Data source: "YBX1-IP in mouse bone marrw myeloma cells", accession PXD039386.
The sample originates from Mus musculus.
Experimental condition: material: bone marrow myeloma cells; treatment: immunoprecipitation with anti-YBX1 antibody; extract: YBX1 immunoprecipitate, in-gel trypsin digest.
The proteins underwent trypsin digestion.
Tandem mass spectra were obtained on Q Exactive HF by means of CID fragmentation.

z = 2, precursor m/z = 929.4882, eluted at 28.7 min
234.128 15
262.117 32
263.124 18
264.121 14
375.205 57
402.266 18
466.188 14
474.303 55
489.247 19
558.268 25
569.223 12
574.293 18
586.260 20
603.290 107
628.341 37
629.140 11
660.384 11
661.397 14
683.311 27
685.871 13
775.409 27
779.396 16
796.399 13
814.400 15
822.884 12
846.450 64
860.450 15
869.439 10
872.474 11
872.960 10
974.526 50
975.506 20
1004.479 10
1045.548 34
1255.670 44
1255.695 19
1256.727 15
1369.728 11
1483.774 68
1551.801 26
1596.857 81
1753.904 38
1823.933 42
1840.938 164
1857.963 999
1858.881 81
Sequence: NFINNPLAQADWAAK(+57.02)K [70%]
Observed mass: 1856.962 Da
Annotated peaks: y_4 (474.30); y_5 (660.38); y_6 (775.41); y_7 (846.45); y_9 (1045.55); y_11 (1255.67); y_11++ (628.34); y_12 (1369.73); y_13 (1483.77); y_14 (1596.86); y_15++ (872.47); b_2 (262.12); b_3 (375.21); b_4 (489.25); b_5 (603.29); b_5-NH3 (586.26); b_6-NH3 (683.31); b_7-NH3 (796.40); a_2 (234.13); precursor (1857.96)